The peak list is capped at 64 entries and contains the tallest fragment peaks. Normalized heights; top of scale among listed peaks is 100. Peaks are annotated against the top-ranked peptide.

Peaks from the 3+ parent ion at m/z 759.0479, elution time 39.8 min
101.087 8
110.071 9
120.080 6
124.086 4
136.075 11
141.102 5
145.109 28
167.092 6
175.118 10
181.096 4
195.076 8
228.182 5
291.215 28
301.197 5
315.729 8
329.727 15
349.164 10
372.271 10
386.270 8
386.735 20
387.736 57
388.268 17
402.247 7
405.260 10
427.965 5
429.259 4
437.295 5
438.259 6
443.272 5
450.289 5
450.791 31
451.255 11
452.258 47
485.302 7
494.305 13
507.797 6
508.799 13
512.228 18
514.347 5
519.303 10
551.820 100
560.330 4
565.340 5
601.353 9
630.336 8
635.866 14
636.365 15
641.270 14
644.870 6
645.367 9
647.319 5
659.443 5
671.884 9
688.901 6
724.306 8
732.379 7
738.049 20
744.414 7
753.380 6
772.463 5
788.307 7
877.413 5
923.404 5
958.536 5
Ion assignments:
  551.820 b7++
  450.791 b5++
  145.109 whole tag
  512.228 y3
  329.727 b3++
  636.365 b9-H2O++ 13C
  635.866 b9-H2O++
  641.270 y4
  494.305 b6++
  136.075 immonium Y
  175.118 y1
  349.164 y2
  645.367 b9++ 13C
  601.353 b8++
  386.270 b4++
  724.306 y5-CH4SO
  744.414 b11++
  485.302 b6-H2O++
  788.307 y5
  644.870 b9++
  514.347 int(QK(itraq4)L)
  923.404 y7-CH4SO
ID: (itraq4)-IQK(itraq4)LESDVSAQM(ox)EYC(pam)R - 0.90
Molecular formula: C90[13C]6H159N25[15N]2O32S2; Monoisotopic mass: 2274.1228 Da; Error: -0.4 ppm; Explained intensity: 45%; Bond coverage: 12 of 15; Protein: Fibrinogen beta chain (FGB, P02675); Position in protein: 209-224; Organism: Homo sapiens; Residues the ladder does not order: I1-K3, A10-Q11

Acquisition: The sample originates from Homo sapiens. Cleaved with trypsin. MS/MS on LTQ Orbitrap, fragmentation by HCD.